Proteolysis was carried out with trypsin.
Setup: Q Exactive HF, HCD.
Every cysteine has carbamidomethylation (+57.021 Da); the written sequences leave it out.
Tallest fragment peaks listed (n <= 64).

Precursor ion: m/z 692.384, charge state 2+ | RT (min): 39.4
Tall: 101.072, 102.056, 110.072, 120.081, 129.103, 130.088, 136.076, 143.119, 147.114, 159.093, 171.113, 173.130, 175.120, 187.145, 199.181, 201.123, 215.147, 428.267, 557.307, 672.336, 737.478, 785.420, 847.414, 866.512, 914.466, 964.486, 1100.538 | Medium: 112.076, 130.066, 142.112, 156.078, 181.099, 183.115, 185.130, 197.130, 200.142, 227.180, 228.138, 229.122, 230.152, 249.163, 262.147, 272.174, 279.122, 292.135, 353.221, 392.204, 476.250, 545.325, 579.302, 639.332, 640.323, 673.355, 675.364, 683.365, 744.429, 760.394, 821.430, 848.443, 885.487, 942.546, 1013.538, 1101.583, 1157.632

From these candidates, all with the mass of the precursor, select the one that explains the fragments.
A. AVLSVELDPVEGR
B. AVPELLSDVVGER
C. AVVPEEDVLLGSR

A
b and y ions with a match: 7 for A, 2 for B and 3 for C.

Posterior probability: 99%
Fragment assignments:
| m/z | ion |
|---|---|
| 102.06 | imm. E |
| 143.12 | a2 |
| 171.11 | b2 |
| 175.12 | y1 |
| 353.22 | b4-H2O |
| 557.31 | y5 |
| 672.34 | y6 |
| 683.37 | precursor-H2O^2 |
| 785.42 | y7 |
| 914.47 | y8 |
| 1013.54 | y9 |